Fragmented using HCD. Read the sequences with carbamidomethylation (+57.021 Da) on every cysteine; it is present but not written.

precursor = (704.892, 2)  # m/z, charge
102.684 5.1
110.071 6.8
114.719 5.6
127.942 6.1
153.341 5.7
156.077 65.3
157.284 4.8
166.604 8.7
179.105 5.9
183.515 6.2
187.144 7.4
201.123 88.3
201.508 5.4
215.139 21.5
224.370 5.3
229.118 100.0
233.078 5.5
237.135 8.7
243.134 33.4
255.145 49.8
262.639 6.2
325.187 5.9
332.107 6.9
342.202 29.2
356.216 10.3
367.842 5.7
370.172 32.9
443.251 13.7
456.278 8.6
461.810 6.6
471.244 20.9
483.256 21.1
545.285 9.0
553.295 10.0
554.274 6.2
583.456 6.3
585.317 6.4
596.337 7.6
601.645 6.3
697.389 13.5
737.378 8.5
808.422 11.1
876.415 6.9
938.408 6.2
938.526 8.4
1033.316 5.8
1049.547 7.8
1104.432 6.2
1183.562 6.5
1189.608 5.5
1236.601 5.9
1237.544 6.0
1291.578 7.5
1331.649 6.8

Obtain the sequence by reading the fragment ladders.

Precursor at m/z 704.892 and 2+, hence neutral mass 1407.769 Da.

y series, C-terminal residue first, counted from water plus a proton (19.018):
y1 156.077: +137.059 = H
y2 255.145: +99.068 = V
y3 370.172: +115.027 = D
y4 483.256: +113.084 = L/I
y5 596.337: +113.081 = L/I
y6 697.389: +101.052 = T
y8 938.526: +241.137 = perhaps L/I + Q (order unknown)
Delta (MH+ - last y): 470.25 = an open gap

Starting from a proton (1.007), the b series reads from the N-terminus:
b2 229.118: +228.111 = perhaps D + L/I, or E + V, or M + P (order unknown)
b3 342.202: +113.084 = L/I
b4 471.244: +129.042 = E

Reading, N- to C-terminus: [228.111]LE[241.137]TLLDVH (unresolved stretches are given as masses). Each L may be isoleucine.

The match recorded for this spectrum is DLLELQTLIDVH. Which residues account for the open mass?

- DL: calculated 228.111, observed 228.111
- LQ: calculated 241.143, observed 241.137
The peptide's calculated mass is 1407.761 Da.

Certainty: 0.99
Annotated peaks: 110.07 = immonium H | 156.08 = y1 | 187.14 = internal-TL-CO | 201.12 = a2 | 215.14 = internal-TL | 229.12 = b2 | 237.14 = y2-H2O | 243.13 = internal-LE | 255.15 = y2 | 342.20 = b3 | 356.22 = internal-LLE | 370.17 = y3 | 443.25 = a4 | 456.28 = internal-LQTL | 471.24 = b4 | 483.26 = y4 | 596.34 = y5 | 697.39 = y6 | 808.42 = y7-NH3 | 938.53 = y8